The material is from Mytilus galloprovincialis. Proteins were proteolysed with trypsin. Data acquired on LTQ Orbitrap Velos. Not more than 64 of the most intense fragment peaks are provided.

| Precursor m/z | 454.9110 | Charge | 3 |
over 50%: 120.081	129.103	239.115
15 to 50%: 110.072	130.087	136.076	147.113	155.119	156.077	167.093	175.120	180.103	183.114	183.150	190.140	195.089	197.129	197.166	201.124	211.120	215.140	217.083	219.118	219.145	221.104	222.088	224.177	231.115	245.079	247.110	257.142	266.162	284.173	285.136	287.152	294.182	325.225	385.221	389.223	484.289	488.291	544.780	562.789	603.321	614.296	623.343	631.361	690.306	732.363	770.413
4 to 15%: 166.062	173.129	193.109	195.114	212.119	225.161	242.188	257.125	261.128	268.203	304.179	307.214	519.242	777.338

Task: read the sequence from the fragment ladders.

At charge 3+, a precursor m/z of 454.9110 gives a neutral mass of 1361.711 Da.

y ladder, read from the C-terminal end, beginning with water plus a proton (19.018):
y1 147.113: +128.095 = K
y2 284.173: +137.060 = H
y3 385.221: +101.048 = T
y4 484.289: +99.068 = V
y5 631.361: +147.072 = F
From the end of the y ladder to the whole peptide (MH+): 731.36 = residues left unassigned

b-ion series, N-terminus onward, starting at 1.007 (a proton):
b2 242.188: +241.181 = possibly K + L/I
b3 389.223: +147.035 = M(+15.99)
b4 488.291: +99.068 = V
b5 603.321: +115.030 = D
b6 732.363: +129.042 = E

That gives <241.181>M[Oxidation]VDEFVTHK; these steps do not settle the rest.

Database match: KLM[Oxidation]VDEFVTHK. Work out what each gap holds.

- KL: calculated 241.179, observed 241.181
Peptide mass: 1361.701 Da (calculated).

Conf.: 0.99
Matched peaks: {"147.113": "y1+", "284.173": "y2+", "385.221": "y3+", "484.289": "y4+", "631.361": "y5+", "242.188": "b2+", "389.223": "b3+", "195.114": "b3++", "488.291": "b4+", "603.321": "b5+", "732.363": "b6+", "129.103": "y1-H2O+", "130.087": "y1-NH3+", "266.162": "y2-H2O+", "224.177": "b2-H2O+", "225.161": "b2-NH3+", "325.225": "b3-CH4SO+", "110.072": "imm H", "120.081": "imm F"}